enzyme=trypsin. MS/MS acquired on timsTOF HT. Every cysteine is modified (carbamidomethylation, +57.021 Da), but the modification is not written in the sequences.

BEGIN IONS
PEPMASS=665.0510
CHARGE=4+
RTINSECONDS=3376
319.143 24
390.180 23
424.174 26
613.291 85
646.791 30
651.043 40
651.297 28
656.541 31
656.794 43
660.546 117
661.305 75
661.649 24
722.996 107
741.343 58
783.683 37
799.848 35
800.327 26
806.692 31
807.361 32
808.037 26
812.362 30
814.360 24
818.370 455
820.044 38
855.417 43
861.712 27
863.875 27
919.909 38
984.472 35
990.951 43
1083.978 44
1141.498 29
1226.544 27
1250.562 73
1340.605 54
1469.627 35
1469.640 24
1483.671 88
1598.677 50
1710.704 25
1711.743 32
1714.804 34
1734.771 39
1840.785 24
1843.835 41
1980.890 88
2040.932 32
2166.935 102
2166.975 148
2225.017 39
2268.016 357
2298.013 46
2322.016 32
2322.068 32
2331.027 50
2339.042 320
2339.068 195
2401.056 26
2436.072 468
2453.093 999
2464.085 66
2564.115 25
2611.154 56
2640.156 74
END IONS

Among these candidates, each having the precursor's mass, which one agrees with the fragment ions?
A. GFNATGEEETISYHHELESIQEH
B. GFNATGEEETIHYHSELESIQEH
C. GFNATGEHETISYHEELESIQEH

Option C.

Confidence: high, 99%
Explained peaks: 613.291 (y(5)) | 855.417 (y(7) +LE) | 984.472 (y(8) +E) | 1250.562 (y(10) +HE) | 807.361 (y(13)++ +ISY) | 1714.804 (y(14) +T) | 1843.835 (y(15) +E) | 1980.890 (y(16) +H) | 990.951 (y(16)++) | 2166.975 (y(18) +GE) | 1083.978 (y(18)++) | 722.996 (y(18)+++) | 2268.016 (y(19) +T) | 2339.042 (y(20) +A) | 2453.093 (y(21) +N) | 818.370 (y(21)+++) | 319.143 (b(3) +GFN) | 390.180 (b(4) +A) | 814.360 (b(8)) | 2322.016 (y(20)-NH3) | 2436.072 (y(21)-NH3) | 1226.544 (b(12)-H2O) | 660.546 (precursor-H2O++++)